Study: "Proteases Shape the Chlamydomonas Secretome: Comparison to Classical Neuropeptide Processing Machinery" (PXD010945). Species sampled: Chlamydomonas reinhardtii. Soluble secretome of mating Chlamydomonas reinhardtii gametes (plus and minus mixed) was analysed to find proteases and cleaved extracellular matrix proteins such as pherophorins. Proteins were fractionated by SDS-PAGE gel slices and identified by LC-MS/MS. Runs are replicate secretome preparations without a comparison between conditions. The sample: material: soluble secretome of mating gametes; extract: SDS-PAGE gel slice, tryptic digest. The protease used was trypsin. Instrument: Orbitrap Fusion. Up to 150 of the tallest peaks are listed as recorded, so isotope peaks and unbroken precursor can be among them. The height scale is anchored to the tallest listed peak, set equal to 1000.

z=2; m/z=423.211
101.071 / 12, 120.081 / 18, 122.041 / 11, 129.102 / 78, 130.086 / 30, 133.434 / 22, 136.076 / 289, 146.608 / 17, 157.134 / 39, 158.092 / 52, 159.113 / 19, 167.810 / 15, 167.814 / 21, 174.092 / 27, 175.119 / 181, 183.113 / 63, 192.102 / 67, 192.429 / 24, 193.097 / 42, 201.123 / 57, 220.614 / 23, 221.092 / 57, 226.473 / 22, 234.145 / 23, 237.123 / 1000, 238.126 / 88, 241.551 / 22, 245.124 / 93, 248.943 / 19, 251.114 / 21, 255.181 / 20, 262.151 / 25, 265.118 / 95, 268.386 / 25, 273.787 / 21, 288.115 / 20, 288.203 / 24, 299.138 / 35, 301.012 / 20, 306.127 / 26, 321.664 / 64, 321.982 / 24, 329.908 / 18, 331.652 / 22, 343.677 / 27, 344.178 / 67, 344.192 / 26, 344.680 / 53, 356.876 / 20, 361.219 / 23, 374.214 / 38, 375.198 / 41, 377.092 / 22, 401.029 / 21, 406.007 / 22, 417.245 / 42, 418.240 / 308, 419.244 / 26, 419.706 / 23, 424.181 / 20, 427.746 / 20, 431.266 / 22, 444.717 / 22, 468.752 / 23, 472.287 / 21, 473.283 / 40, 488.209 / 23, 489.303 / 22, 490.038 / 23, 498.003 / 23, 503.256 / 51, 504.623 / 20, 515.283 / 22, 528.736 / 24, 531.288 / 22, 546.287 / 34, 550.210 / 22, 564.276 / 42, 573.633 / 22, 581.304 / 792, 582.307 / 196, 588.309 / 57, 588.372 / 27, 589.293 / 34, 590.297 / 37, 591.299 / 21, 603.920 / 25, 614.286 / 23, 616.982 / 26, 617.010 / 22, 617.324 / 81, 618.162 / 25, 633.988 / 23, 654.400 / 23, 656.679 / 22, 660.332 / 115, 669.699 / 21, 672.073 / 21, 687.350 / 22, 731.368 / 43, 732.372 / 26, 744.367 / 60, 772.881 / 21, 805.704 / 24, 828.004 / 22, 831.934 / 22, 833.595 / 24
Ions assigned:
mz,ion
175.12,y1 +R
262.15,y2 +S
361.22,y3 +V
418.24,y4 +G
581.30,y5 +Y
744.37,y6 +Y
265.12,b2 +TY
158.09,y1-NH3
245.12,y2-NH3
344.19,y3-NH3
564.28,y5-NH3
237.12,a2
193.10,YG-CO internal
221.09,YG internal
136.08,immonium Y
238.13,a2 13C
419.24,y4 13C
582.31,y5 13C
Best match: TYYGVSR
Conf.: confident
Modified residues: none
Elemental formula: C38H56N10O12
Theoretical neutral mass: 844.4079 Da
Backbone bonds with an ion: 6 of 6
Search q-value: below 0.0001
Source protein: Uncharacterized protein (CHLRE_01g000900v5, A0A2K3E4Q3)
Position in protein: 304-310
Protein's organism: Chlamydomonas reinhardtii
Observed mass: 844.407 Da